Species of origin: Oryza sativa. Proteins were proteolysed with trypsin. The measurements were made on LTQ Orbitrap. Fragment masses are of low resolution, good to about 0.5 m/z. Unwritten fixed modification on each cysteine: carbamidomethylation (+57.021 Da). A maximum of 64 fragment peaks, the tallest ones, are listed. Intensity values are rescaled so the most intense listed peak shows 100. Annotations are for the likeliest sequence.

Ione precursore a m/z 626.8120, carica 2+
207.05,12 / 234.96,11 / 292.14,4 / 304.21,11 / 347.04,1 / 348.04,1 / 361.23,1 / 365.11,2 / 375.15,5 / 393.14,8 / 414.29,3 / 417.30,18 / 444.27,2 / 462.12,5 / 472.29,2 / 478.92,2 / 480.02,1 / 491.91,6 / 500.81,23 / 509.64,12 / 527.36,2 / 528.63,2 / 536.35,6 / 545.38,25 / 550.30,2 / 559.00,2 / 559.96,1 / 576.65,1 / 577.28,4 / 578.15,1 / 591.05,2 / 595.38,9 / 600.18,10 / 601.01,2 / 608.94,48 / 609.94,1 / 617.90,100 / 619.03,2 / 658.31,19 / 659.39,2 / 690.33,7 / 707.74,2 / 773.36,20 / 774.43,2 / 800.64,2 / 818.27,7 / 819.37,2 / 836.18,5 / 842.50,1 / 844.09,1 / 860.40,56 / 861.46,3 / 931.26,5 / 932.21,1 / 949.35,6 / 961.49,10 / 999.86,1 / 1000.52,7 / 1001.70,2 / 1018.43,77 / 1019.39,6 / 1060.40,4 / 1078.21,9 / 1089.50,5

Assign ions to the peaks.
304.21 = y2 | 417.30 = y3 | 658.31 = y5 | 773.36 = y6 | 860.40 = y7 | 961.49 = y8 | 1018.43 = y9 | 509.64 = y9++ | 1089.50 = y10 | 234.96 = b2 | 292.14 = b3 | 393.14 = b4 | 595.38 = b6 | 836.18 = b8 | 949.35 = b9 | 1078.21 = b10 | 527.36 = y4-H2O | 1000.52 = y9-H2O | 500.81 = y9-H2O++ | 375.15 = b4-H2O | 462.12 = b5-H2O | 577.28 = b6-H2O | 690.33 = b7-H2O | 818.27 = b8-H2O | 1060.40 = b10-H2O | 207.05 = a2 | 545.38 = y4 or y10++ | 617.90 = precursor-H2O++ | 578.15 = b6-H2O iso1 | 659.39 = y5 iso1 | 774.43 = y6 iso1 | 861.46 = y7 iso1 | 1001.70 = y9-H2O iso1 | 1019.39 = y9 iso1

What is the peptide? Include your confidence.
YAGTSDLQLER
Reliability: 99%

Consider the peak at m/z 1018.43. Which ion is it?
m/z 1018.43 = y9; the last 9 residues (GTSDLQLER), charge 1+.

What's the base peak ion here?
Ion: precursor-H2O++. m/z: 617.90. Corresponds to the whole peptide after loss of water.

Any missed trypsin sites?
Zero.